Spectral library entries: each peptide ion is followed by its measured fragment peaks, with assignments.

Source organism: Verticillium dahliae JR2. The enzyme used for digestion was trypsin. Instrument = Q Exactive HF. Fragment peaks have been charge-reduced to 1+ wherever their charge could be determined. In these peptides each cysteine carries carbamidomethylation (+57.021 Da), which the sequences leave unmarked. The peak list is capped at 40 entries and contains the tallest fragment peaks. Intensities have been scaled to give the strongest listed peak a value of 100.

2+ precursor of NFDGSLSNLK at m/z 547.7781
84.082 72 imm(K-NH3)
86.097 100 imm(L/I)
87.056 17 a1+
88.040 26 imm(D)
102.092 27
110.072 33
120.081 73 imm(F)
129.102 56 y1-H2O+
130.066 19
130.086 22 y1-NH3+
136.076 20
147.113 28 y1+
159.092 27
171.113 21
173.129 35
175.087 9
175.119 34
187.144 20
200.140 15
202.180 10
217.097 22
234.124 95 a2+
235.107 17
245.094 22 b2-NH3+
251.151 10
260.197 16 y2+
262.119 22 b2+
374.240 10 y3+
433.249 16
461.272 21 y4+
497.282 14
530.364 17
574.356 8 y5+
649.367 16
718.409 44 y7+
786.416 22
833.436 76 y8+
856.524 18
990.494 18
1135.544 22
Confidence: 0.99

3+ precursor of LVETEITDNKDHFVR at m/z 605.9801
129.102 25
130.087 5
136.076 12
147.113 10
159.113 14
175.119 29 y1+
185.092 9
185.165 100 a2+
187.108 9
195.077 5
201.123 4
203.103 8 internal-ET-CO
213.085 18 internal-ET-H2O
213.160 37 b2+
215.139 4 internal-IT
231.098 16 internal-ET
234.144 5
245.077 5
274.188 9 y2+
342.129 15 internal-ETE-H2O
360.140 16 internal-ETE
421.254 10 y3+
458.247 4 y7++
549.779 4
558.315 54 y4+
566.281 12 y9++
673.338 21 y5+
724.340 7
736.345 5
737.869 15 y12++
851.919 5 y14++
915.474 20 y7+
977.480 4
978.474 10
1030.502 20 y8+
1131.556 55 y9+
1244.644 24 y10+
1585.758 25 y13-H2O+
1603.764 38 y13+
1703.798 7
Confidence: 0.99